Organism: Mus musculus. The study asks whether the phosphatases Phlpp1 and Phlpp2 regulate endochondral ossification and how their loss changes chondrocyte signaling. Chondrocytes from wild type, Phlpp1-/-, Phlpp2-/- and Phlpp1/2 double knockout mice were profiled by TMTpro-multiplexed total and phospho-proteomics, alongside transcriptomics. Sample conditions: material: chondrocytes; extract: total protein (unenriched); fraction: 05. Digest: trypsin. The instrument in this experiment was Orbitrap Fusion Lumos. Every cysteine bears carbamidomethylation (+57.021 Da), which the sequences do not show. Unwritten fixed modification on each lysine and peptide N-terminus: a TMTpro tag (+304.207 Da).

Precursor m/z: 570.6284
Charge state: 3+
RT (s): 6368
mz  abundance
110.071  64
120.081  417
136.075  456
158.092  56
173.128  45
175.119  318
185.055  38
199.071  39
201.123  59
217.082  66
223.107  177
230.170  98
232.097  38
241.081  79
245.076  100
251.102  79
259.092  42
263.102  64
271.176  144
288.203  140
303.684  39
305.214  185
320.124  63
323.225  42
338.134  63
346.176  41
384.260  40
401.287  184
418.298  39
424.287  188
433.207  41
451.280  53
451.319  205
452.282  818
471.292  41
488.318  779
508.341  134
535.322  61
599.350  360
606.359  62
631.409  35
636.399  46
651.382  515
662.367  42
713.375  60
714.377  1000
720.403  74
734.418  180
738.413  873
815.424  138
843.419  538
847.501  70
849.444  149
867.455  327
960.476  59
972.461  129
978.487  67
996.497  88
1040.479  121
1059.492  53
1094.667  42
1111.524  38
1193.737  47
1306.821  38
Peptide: FFDEESYSLLR
Confidence: 0.99
PTMs: only the fixed ones
Molecular formula: C73[13C]7H117N15[15N]2O24
Mass error: +0.0 ppm
Intensity explained: 84%
From protein: Translocon-associated protein subunit delta (Ssr4, Q62186)
Location: 105-115
Observed mass: 1708.863 Da
Fragment matches: 120.081 -> immonium F | 136.075 -> immonium Y | 158.092 -> y1-NH3 | 173.128 -> int(SL-CO) | 175.119 -> y1 | 199.071 -> int(ES-H2O) | 201.123 -> int(SL) | 217.082 -> int(ES) | 223.107 -> int(SY-CO) | 241.081 -> int(EE-H2O) | 245.076 -> int(DE) | 251.102 -> int(SY) | 259.092 -> int(EE) | 263.102 -> int(FD) | 271.176 -> y2-NH3 | 288.203 -> y2 | 305.214 -> whole tag | 320.124 -> int(SYS-H2O) | 338.134 -> int(SYS) | 384.260 -> y3-NH3 | 401.287 -> y3 | 424.287 -> a1 | 452.282 -> b1 | 471.292 -> y4-NH3 | 488.318 -> y4 | 599.350 -> b2 | 651.382 -> y5 | 714.377 -> b3 | 720.403 -> y6-H2O | 738.413 -> y6 | 815.424 -> a4 | 843.419 -> b4 | 849.444 -> y7-H2O | 867.455 -> y7 | 972.461 -> b5 | 978.487 -> y8-H2O | 996.497 -> y8 | 1059.492 -> b6 | 1111.524 -> y9